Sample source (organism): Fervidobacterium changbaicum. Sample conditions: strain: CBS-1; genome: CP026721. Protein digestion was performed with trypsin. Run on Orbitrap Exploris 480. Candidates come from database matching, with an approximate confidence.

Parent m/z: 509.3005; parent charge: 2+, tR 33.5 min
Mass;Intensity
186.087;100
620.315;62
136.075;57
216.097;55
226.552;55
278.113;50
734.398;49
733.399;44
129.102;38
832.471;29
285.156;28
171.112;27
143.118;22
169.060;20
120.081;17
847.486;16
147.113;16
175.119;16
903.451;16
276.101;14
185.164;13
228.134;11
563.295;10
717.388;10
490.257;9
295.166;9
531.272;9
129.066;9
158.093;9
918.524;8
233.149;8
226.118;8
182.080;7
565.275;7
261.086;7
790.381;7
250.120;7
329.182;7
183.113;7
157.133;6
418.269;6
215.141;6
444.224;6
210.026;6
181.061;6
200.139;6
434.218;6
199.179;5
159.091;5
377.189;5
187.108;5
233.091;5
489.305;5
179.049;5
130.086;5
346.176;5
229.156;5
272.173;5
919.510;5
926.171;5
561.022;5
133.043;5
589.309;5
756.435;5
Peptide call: VALGSTAGTIK [confident, 99%]
Elemental formula: C44H80N12O15; Calculated mass: 1016.5866 Da; Explained intensity: 19%; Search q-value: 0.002; Neutral mass: 1016.586 Da
Peak assignments:
- y8, 734.398
- y1-H2O, 129.102
- b2, 171.112
- a2, 143.118
- y9, 847.486
- y1, 147.113
- y10, 918.524
- y4, 418.269
- y5, 489.305
- y1-NH3, 130.086